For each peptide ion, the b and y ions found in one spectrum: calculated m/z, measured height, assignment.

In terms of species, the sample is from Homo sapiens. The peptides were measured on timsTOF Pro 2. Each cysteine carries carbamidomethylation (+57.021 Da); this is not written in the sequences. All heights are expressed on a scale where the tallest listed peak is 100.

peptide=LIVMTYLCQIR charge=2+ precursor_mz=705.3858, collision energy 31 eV
227.175 [83] <b2>
576.292 [60] <y4>
689.376 [100] <y5>
721.395 [62] <b6>
852.440 [77] <y6>
953.487 [71] <y7>
1084.528 [64] <y8>
1122.569 [62] <b9>
1183.596 [35] <y9>

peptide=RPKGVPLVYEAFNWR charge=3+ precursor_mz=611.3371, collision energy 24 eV
424.279 [80] <b8^2+>
475.241 [23] <y3>
505.811 [76] <b9^2+>
570.332 [59] <b10^2+>
599.306 [100] <y9^2+>
622.310 [42] <y4>
693.347 [49] <y5>
748.483 [49] <b7>
822.389 [58] <y6>
847.551 [54] <b8>
985.453 [65] <y7>
1010.615 [40] <b9>
1210.694 [29] <b11>

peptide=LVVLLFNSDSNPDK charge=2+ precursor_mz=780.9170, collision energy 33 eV
213.160 [55] <b2>
312.228 [58] <b3>
425.312 [59] <b4>
473.235 [64] <y4>
538.396 [100] <b5>
560.267 [44] <y5>
675.294 [48] <y6>
762.326 [52] <y7>
876.369 [49] <y8>
1001.567 [29] <b9>
1023.438 [77] <y9>
1136.522 [41] <y10>
1249.606 [40] <y11>
1348.674 [32] <y12>

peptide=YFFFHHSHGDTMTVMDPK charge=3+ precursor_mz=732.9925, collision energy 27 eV
244.166 [73] <y2>
690.349 [23] <y6>
728.321 [100] <y13^2+>
742.335 [46] <b5>
796.851 [62] <y14^2+>
854.372 [58] <b14^2+>
943.919 [62] <y16^2+>
977.406 [95] <b16^2+>
1037.464 [32] <y9>
1094.486 [89] <y10>

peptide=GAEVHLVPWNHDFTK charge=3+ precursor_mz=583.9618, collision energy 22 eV
258.108 [65] <b3>
381.182 [89] <y6^2+>
395.229 [67] <y3>
494.236 [68] <b5>
522.749 [93] <y8^2+>
607.320 [86] <b6>
620.815 [100] <b11^2+>
628.825 [78] <y10^2+>
647.315 [79] <y5>
697.354 [76] <y11^2+>
706.388 [30] <b7>
751.862 [79] <b13^2+>
761.358 [81] <y6>
811.410 [97] <y13^2+>
1044.490 [25] <y8>

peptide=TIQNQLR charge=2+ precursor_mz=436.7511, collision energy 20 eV
288.203 [6] <y2>
343.198 [10] <b3>
416.262 [10] <y3>
530.305 [20] <y4>
585.299 [8] <b5>
658.363 [100] <y5>
698.383 [6] <b6>
771.447 [12] <y6>

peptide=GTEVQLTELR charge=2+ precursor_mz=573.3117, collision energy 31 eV
288.119 [46] <b3>
417.246 [41] <y3>
515.246 [23] <b5>
518.293 [29] <y4>
628.330 [23] <b6>
631.377 [62] <y5>
759.436 [100] <y6>
858.504 [79] <y7>
987.547 [15] <y8>

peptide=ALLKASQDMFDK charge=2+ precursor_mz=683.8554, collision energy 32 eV
298.213 [55] <b3>
409.208 [88] <y3>
497.345 [71] <b5>
540.249 [86] <y4>
584.377 [73] <b6>
655.276 [100] <y5>
783.334 [67] <y6>
827.462 [61] <b8>
870.366 [68] <y7>
941.403 [88] <y8>
1069.498 [91] <y9>
1105.571 [42] <b10>
1182.582 [96] <y10>

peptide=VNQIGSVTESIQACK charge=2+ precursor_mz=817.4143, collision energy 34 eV
307.143 [100] <y2>
342.177 [96] <b3>
378.181 [72] <y3>
455.261 [84] <b4>
506.239 [67] <y4>
512.283 [38] <b5>
599.315 [60] <b6>
619.323 [66] <y5>
698.383 [73] <b7>
706.355 [68] <y6>
835.398 [40] <y7>
928.473 [51] <b9>
936.445 [58] <y8>
1015.505 [35] <b10>
1035.514 [90] <y9>
1122.546 [80] <y10>
1128.589 [66] <b11>
1179.567 [12] <y11>
1256.648 [47] <b12>
1292.651 [78] <y12>

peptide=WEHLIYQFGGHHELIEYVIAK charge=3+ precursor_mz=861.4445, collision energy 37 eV
453.188 [41] <b3>
566.272 [62] <b4>
593.366 [42] <y5>
607.843 [65] <y10^2+>
679.356 [27] <b5>
684.828 [46] <b11^2+>
722.408 [21] <y6>
733.394 [100] <y13^2+>
817.879 [90] <b13^2+>
952.489 [41] <y16^2+>
995.484 [49] <b16^2+>
1009.031 [15] <y17^2+>
1065.573 [44] <y18^2+>
1077.619 [32] <y9>
1126.550 [51] <b18^2+>
1134.102 [46] <y19^2+>